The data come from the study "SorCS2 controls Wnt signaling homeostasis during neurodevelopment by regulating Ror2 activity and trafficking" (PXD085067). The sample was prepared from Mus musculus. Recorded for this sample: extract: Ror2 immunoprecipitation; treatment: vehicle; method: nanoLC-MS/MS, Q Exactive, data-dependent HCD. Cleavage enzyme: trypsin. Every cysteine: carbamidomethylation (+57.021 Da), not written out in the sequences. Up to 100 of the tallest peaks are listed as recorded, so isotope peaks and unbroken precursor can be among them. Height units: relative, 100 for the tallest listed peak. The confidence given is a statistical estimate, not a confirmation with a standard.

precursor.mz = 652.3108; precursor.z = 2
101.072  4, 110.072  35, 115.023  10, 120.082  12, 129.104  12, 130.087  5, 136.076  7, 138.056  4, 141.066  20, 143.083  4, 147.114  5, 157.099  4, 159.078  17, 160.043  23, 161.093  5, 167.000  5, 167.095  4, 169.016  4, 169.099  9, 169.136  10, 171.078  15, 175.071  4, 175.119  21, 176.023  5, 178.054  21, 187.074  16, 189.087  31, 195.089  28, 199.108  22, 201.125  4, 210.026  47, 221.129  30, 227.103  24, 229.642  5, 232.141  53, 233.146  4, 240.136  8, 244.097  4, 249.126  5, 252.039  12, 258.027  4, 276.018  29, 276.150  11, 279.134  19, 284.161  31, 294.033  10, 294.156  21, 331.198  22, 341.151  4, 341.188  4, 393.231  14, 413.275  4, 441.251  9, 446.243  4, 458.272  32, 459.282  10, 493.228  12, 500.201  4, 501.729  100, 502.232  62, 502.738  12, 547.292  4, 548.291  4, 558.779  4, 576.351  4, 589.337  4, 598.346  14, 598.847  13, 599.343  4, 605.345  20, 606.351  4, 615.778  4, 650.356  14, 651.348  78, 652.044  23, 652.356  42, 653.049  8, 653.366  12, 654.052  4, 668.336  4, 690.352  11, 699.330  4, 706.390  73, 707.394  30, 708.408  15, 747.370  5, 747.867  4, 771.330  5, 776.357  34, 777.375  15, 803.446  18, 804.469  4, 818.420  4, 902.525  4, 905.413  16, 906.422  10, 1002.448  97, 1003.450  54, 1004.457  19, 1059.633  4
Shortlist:
  TSIPENDTVDGR - secure, 99%
PTMs: none | Calculated monoisotopic mass: 1302.6052 Da | Share of listed intensity explained: 35% | Cleavages seen: 8 of 11 | From protein: TFG protein (Tfg, Q9Z1A1) | Location: 133-144 | Observed mass: 1302.607 Da | Cleavage: one end was not made by the enzyme | Order taken from the database: T1-S2, N6-D7, V9-D10
Peak labels: y9^2 501.73 | y9 1002.45 | y9^2 iso1 502.23 | y9 iso1 1003.45 | y2 232.14 | y7 776.36 | b3-H2O 284.16 | b2 189.09 | y1 175.12 | y9 iso2 1004.46 | y8 905.41 | b2-H2O 171.08 | y9^2 iso2 502.74 | y8 iso1 906.42 | a2 161.09 | y5 547.29 | y2 iso1 233.15 | y4 446.24